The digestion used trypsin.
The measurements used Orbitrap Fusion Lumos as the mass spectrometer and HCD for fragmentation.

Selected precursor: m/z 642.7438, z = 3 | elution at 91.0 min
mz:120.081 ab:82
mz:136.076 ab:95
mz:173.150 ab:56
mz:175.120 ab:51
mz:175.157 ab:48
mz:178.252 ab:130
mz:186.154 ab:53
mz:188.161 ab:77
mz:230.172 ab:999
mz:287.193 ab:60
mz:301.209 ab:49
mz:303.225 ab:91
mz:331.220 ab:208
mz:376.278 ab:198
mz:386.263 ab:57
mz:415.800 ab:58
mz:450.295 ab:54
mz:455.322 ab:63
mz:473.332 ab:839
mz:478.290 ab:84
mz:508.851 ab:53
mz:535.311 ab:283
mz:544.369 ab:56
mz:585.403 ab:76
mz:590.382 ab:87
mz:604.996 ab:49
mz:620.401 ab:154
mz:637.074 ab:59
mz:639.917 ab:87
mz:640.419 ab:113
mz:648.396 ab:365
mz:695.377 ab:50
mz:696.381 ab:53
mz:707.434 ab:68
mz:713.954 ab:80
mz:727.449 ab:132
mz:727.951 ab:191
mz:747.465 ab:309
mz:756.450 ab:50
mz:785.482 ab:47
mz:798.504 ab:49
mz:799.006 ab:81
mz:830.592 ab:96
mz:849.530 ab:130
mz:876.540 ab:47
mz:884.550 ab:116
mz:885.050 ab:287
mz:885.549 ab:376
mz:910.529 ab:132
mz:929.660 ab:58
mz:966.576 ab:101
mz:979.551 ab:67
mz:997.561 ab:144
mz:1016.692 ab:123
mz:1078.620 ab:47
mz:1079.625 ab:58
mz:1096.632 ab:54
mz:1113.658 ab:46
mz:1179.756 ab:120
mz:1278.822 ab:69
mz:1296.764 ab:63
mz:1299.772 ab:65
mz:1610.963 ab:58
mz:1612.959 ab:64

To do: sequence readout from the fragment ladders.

The precursor appears at m/z 642.7438 with charge 3+; its neutral mass is 1925.210 Da.

From a start of water plus a proton (19.018), the y ions read from the C-terminal end:
y1 376.278: +357.260 = K(+229.16)
y2 473.332: +97.054 = P
y3 830.592: +357.260 = K(+229.16)
y4 929.660: +99.068 = V
y5 1016.692: +87.032 = S
y6 1179.756: +163.064 = Y
y7 1278.822: +99.066 = V
Difference between MH+ and the last y ion: 647.39 = an unread stretch

b ions read from the N-terminal end; the starting point is a proton (1.007):
b1 331.220: +330.213 = T with the terminal +229.16
b2 478.290: +147.070 = F
b3 535.311: +57.021 = G
b4 648.396: +113.085 = L/I
b5 747.465: +99.069 = V
b6 910.529: +163.064 = Y
b7 997.561: +87.032 = S
b8 1096.632: +99.071 = V
How far from the last b ion to MH+ minus water? 811.57 = an unread stretch

Record: peptide [TMT6plex]-TFGIVYSVK[TMT6plex]PK[TMT6plex], matched; mass 1925.196 Da, calculated. Telling L from I takes more than these masses.

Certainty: high, 99%
Ion assignments: 376.278 = y1, 473.332 = y2, 830.592 = y3, 415.800 = y3^2+, 929.660 = y4, 1016.692 = y5, 508.851 = y5^2+, 1179.756 = y6, 590.382 = y6^2+, 1278.822 = y7, 639.917 = y7^2+, 798.504 = y10^2+, 331.220 = b1, 478.290 = b2, 535.311 = b3, 648.396 = b4, 747.465 = b5, 910.529 = b6, 997.561 = b7, 1096.632 = b8, 727.449 = b9^2+, 455.322 = y2-H2O, 979.551 = b7-H2O, 1078.620 = b8-H2O, 303.225 = a1, 450.295 = a2, 620.401 = a4, 637.074 = p-NH3^3+, 544.369 = internal SVK[TMT6plex], 707.434 = internal YSVK[TMT6plex], 120.081 = immonium F, 136.076 = immonium Y, 230.172 = intact tag, 640.419 = y7^2+ 13C, 727.951 = b9^2+ 13C, 799.006 = y10^2+ 13C, 1079.625 = b8-H2O 13C